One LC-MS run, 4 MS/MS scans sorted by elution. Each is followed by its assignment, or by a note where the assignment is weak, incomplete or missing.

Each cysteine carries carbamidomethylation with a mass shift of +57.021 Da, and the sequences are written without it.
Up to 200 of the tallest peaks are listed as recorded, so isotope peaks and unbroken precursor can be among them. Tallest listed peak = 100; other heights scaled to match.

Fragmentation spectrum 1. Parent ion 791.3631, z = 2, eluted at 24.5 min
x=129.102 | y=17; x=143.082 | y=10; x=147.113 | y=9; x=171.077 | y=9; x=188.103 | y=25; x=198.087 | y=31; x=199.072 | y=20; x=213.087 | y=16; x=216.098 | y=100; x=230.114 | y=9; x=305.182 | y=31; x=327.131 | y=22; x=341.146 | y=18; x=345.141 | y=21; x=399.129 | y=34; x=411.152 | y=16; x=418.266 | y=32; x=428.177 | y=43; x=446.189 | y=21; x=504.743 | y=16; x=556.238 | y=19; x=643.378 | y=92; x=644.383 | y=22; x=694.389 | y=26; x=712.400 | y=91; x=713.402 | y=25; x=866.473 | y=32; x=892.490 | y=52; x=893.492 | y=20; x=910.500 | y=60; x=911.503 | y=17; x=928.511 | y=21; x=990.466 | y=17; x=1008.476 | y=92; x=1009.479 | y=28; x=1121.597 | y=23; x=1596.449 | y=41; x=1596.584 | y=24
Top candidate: NTETQPTS(ph)PQLGTK - 0.98
Modified residues: phosphorylation on S8
Formula: C62H105N18O28P
Theoretical neutral mass: 1580.7083 Da
Bond coverage: 8 of 13
Interpreted peaks: 216.098 [b2]; 1008.476 [y9]; 643.378 [y6]; 712.400 [y7-H3PO4]; 910.500 [y9-H3PO4]; 428.177 [b4-H2O]; 418.266 [y4]; 198.087 [b2-H2O]; 305.182 [y3]; 1009.479 [y9 13C]; 188.103 [a2]; 713.402 [y7-H3PO4 13C]; 644.383 [y6 13C]; 327.131 [b3-H2O]; 345.141 [b3]; 446.189 [b4]; 199.072 [b2-NH3]; 556.238 [b5-H2O]; 990.466 [y9-H2O]; 911.503 [y9-H3PO4 13C]; 129.102 [y1-H2O]; 504.743 [y9 2+]; 230.114 [internal TQ]; 147.113 [y1]

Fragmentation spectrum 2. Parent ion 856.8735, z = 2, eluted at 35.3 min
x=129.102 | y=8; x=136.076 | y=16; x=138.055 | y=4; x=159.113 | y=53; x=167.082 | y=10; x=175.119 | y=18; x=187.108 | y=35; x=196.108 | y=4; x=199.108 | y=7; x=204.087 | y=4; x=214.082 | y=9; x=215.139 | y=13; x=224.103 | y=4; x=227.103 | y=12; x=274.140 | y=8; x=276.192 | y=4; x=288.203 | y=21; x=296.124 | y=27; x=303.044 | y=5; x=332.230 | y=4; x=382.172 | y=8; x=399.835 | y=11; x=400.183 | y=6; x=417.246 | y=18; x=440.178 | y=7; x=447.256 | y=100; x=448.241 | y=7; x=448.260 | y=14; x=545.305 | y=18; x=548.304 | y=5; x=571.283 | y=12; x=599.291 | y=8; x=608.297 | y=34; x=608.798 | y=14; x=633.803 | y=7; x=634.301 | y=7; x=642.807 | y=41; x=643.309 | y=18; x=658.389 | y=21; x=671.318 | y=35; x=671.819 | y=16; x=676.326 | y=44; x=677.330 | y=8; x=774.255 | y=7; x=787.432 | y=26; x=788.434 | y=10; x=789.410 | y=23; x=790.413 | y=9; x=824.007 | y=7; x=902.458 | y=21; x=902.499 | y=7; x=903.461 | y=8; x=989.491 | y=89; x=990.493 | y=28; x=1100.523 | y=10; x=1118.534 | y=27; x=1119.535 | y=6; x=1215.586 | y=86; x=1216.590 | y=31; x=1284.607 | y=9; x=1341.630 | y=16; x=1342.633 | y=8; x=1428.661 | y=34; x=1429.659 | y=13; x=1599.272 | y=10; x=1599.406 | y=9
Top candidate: SVSGS(ph)PESDELQELR - 0.99
Modified residues: phosphorylation on S5
Formula: C66H110N19O32P
Theoretical neutral mass: 1711.7302 Da
Bond coverage: 12 of 14
Interpreted peaks: 989.491 [y8]; 1215.586 [y10]; 159.113 [a2]; 642.807 [y11-H3PO4 2+]; 187.108 [b2]; 671.318 [y12-H3PO4 2+]; 1428.661 [y13-H3PO4]; 608.297 [y10 2+]; 1216.590 [y10 13C]; 990.493 [y8 13C]; 1118.534 [y9]; 787.432 [y6]; 902.458 [y7]; 288.203 [y2]; 658.389 [y5]; 417.246 [y3]; 545.305 [y4]; 175.119 [y1]; 643.309 [y11-H3PO4 2+ 13C]; 671.819 [y12-H3PO4 2+ 13C]; 1341.630 [y12-H3PO4]; 608.798 [y10 2+ 13C]; 1429.659 [y13-H3PO4 13C]; 227.103 [internal PE]; 1100.523 [y9-H2O]; 788.434 [y6 13C]; 1284.607 [y11-H3PO4]; 599.291 [y10-H2O 2+]; 1342.633 [y12-H3PO4 13C]; 903.461 [y7 13C]; 274.140 [b3]; 199.108 [internal PE-CO]; 400.183 [b5-H3PO4]; 1119.535 [y9 13C]

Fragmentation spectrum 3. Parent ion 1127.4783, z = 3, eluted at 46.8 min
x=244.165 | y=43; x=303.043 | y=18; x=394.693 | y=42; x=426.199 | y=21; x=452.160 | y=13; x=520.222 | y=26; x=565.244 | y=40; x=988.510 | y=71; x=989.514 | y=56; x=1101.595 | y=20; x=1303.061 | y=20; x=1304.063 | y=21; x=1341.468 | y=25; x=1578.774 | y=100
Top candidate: IYGCALPPGSS(ph)EGSEGEDDDYLPDNVTFAPK - 0.15; or IYGCALPPGS(ph)SEGSEGEDDDYLPDNVTFAPK - 0.15; or IYGCALPPGSSEGS(ph)EGEDDDYLPDNVTFAPK - 0.15; or IYGCALPPGSSEGSEGEDDDY(ph)LPDNVTFAPK - 0.10
Interpreted peaks for the leading candidate: 988.510 [y9]; 989.514 [y9 13C]; 244.165 [y2]; 565.244 [b5]; 426.199 [internal PDNV]; 1101.595 [y10]; 1303.061 [y25-H3PO4 2+]; 452.160 [internal YGCA]

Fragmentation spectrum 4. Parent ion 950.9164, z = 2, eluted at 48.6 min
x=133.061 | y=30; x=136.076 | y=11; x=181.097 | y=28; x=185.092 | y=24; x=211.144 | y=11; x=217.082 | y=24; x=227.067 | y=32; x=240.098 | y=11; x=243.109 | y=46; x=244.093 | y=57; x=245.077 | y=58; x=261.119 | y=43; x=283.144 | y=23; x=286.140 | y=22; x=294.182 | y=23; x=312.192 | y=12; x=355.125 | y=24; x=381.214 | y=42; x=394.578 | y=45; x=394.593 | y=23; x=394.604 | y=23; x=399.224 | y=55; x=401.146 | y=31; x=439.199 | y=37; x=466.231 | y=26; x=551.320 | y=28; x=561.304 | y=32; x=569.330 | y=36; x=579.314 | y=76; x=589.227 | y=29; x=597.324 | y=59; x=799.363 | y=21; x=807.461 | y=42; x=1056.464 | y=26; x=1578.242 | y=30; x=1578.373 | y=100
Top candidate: SPTPTLPLSTSS(ph)FDEQN - 0.30; or SPTPTLPLS(ph)TSSFDEQN - 0.20; or SPTPTLPLSTS(ph)SFDEQN - 0.20; or SPTPTLPLST(ph)SSFDEQN - 0.15
Interpreted peaks for the leading candidate: 579.314 [b6-H2O]; 597.324 [b6]; 244.093 [y2-NH3]; 399.224 [internal PLST]; 243.109 [y2-H2O]; 261.119 [y2]; 807.461 [b8]; 569.330 [a6]; 133.061 [y1]; 466.231 [b5-H2O]; 185.092 [b2]; 294.182 [internal PTL-H2O]; 286.140 [b3]; 312.192 [internal PTL]

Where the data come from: This one is from Homo sapiens. The study examines how the DNA double strand break inducer etoposide changes phosphorylation of the NF-kB subunit RelA and its binding partners over time in U2OS cells. HA-RelA was immunoprecipitated from cells treated with etoposide for 30, 60 or 120 min or with DMSO vehicle, with three biological replicates each. Phosphopeptides were then quantified label-free. HA-RelA U2OS lysates; anti-HA magnetic bead IP, RapiGest elution, trypsin digestion, TiO2 phosphopeptide enrichment; nanoLC C18 80 min gradient on Q Exactive HF, DDA top 10. Recorded for this sample: strain: U2OS; material: cells; genotype: stable HA-RelA expression; treatment: etoposide; dose: 50 µM; time: 60 min; medium: DMEM with 10% FBS; extract: anti-HA RelA immunoprecipitation, TiO2 phosphopeptide enrichment. The peptides come from proteins digested with trypsin. These are HCD spectra acquired on Q Exactive HF.